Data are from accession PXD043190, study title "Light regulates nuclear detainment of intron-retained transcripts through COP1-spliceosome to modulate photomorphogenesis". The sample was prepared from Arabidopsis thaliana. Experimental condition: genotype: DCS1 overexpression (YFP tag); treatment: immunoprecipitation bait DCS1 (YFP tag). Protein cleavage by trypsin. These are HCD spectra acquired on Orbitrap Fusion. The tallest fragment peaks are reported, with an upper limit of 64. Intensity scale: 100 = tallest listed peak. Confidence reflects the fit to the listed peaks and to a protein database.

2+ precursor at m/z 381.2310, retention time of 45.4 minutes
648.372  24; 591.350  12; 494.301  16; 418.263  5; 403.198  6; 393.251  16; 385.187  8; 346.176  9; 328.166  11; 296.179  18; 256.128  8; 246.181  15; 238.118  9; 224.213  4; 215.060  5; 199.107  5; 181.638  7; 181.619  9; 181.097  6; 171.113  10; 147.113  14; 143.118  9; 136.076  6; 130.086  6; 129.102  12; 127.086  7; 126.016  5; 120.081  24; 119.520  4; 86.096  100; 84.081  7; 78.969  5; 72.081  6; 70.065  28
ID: LGPTFVK
Certainty: 99%
Formula: C37H60N8O9
Share of listed intensity explained: 85%
Cleavages seen: 6 of 6
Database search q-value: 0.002
Identified fragments:
648.372  24 y6; 591.350  12 y5; 494.301  16 y4; 418.263  5 unassigned; 403.198  6 internal GPTF; 393.251  16 y3; 385.187  8 unassigned; 346.176  9 internal PTF; 328.166  11 internal PTF-H2O; 296.179  18 y5 2+; 256.128  8 internal GPT; 246.181  15 y2; 238.118  9 internal GPT-H2O; 224.213  4 unassigned; 215.060  5 unassigned; 199.107  5 internal PT; 181.638  7 unassigned; 181.619  9 unassigned; 181.097  6 internal PT-H2O; 171.113  10 b2; 147.113  14 y1; 143.118  9 a2; 136.076  6 unassigned; 130.086  6 y1-NH3; 129.102  12 y1-H2O; 127.086  7 unassigned; 126.016  5 unassigned; 120.081  24 immonium F; 119.520  4 unassigned; 86.096  100 immonium L/I; 84.081  7 immonium K-NH3; 78.969  5 unassigned; 72.081  6 immonium V; 70.065  28 immonium P